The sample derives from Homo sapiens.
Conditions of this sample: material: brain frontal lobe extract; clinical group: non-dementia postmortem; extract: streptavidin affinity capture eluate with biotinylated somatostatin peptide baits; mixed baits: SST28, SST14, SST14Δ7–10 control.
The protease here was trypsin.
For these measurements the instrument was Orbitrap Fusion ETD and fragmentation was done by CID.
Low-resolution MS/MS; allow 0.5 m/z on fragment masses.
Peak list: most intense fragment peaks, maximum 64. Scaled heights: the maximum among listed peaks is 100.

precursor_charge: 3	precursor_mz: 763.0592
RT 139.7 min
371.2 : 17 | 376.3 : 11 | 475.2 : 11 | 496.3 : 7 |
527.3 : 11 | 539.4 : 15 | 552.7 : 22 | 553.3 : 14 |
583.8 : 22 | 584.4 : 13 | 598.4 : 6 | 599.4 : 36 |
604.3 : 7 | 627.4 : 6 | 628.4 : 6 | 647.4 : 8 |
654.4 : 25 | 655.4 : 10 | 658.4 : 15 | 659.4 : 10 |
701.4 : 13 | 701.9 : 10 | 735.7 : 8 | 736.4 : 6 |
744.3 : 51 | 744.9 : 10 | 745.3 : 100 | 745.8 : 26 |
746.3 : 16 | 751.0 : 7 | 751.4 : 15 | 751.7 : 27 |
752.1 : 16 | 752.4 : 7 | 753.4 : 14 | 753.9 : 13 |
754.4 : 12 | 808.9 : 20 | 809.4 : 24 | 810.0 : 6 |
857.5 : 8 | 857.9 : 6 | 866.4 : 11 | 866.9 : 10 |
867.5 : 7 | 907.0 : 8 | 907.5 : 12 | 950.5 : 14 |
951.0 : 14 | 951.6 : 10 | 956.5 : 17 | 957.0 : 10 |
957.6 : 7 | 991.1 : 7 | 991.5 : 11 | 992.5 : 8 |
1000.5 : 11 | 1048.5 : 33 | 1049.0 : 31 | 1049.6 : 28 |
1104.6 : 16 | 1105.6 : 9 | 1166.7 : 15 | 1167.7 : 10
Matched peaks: 475.2 (y4); 539.4 (b2); 751.4 (b4); 654.4 (b10^2); 857.5 (b13^2); 907.0 (b14^2); 991.1 (b16-18^2); 1048.5 (b17-18^2); 376.3 (y3 or b1); 956.5 (y17^2 or b15^2)
Peptide: [iTRAQ8plex]-AYPDVAALSDGYWVVSNR (0.90)
Calculated mass: 2286.1588 Da; Mass error: -1.3 ppm; Bonds covered: 5 of 17; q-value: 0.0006; Protein: Tripeptidyl-peptidase 1 (TPP1, O14773); Organism: Homo sapiens; Measured neutral mass: 2286.156 Da; Order not shown by the fragments: A1-Y2, P3-D4, V5-D10, G11-W13, V15-R18